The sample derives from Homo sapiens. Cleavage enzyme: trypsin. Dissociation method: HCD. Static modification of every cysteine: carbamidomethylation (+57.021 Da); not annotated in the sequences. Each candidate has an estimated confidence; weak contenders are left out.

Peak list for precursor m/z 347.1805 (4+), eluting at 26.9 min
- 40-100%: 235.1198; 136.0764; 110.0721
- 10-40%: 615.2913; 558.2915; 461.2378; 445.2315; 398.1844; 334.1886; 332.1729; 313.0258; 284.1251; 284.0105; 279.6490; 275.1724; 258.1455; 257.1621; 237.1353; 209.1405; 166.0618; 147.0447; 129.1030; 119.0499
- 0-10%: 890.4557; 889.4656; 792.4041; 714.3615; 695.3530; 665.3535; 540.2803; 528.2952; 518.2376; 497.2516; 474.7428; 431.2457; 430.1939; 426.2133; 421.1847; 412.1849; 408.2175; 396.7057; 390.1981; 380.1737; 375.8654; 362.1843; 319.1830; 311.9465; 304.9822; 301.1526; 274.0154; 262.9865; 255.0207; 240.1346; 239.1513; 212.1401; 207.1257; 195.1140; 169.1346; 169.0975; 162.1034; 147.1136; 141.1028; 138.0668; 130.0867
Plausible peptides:
- YPHVPPHPADQK - confident
Modifications: none; Error: +3.0 ppm; Share of listed intensity explained: 77%; Cleavages seen: 11 of 11; Protein match: 1-phosphatidylinositol 3-phosphate 5-kinase (PIKFYVE, Q9Y2I7); Protein positions: 534-545; Species: Homo sapiens; Order taken from the database: none
Fragment assignments:
110.0721: Imm-H
129.1030: y_1-H2O
130.0867: y_1-NH3
136.0764: Imm-Y
141.1028: int. PA-CO
147.1136: y_1
169.0975: int. PA
195.1140: int. PP
207.1257: int. PH-CO
209.1405: int. HV-CO
235.1198: int. PH
237.1353: int. HV
257.1621: y_2-H2O
258.1455: y_2-NH3
275.1724: y_2
279.6490: y_5++
284.1251: int. PAD
332.1729: int. PPH
334.1886: int. PHV
375.8654: y_10+++
380.1737: b_3-H2O
390.1981: y_3
396.7057: y_7++
398.1844: b_3
408.2175: y_11+++
412.1849: int. PADQ
421.1847: int. HPAD
431.2457: int. PHVP
445.2315: y_8++
461.2378: y_4
497.2516: b_4
518.2376: int. PHPAD
528.2952: int. PHVPP
540.2803: y_5-H2O
558.2915: y_5
615.2913: int. PPHPAD
665.3535: int. PHVPPH
695.3530: y_6
792.4041: y_7
889.4656: y_8